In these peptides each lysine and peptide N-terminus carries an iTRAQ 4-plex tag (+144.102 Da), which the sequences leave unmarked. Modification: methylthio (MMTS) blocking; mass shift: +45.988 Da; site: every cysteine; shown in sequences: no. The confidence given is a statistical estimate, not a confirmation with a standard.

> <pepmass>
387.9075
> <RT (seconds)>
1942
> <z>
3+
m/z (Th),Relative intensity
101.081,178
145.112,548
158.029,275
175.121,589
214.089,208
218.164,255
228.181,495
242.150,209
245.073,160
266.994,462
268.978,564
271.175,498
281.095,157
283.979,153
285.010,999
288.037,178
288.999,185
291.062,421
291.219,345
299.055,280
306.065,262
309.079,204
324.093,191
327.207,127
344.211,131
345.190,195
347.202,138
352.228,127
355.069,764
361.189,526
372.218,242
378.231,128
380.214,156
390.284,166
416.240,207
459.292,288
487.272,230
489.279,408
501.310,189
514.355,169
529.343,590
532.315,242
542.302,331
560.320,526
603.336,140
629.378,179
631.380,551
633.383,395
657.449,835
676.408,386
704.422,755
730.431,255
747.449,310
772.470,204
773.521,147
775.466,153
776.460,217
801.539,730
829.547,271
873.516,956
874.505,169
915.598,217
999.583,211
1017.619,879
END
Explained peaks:
175.121  y1
529.343  y5
801.539  y6
361.189  b2
633.383  b3
704.422  b4
775.466  b5
271.175  y2-NH3
218.164  a1
242.150  int AAV
Peptide matches:
1) TDKAAVLR	0.98
PTMs: only the fixed ones | Calculated mass: 1160.7121 Da | Share of listed intensity explained: 22% | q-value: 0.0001 | Protein match: S-adenosylmethionine synthase (metK, B5EN11) | Position in protein: 376-383 | Protein's organism: Acidithiobacillus ferrooxidans

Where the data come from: Sample species: Acidithiobacillus ferrooxidans ATCC 53993. Sample conditions: strain: ATCC 53993; material: cells; itraq mix: control (114), adapted to 100 mM CdSO4 (115), 60 min shock in 75 mM CdSO4 (116). Proteins were proteolysed with trypsin. Instrument: TripleTOF 5600.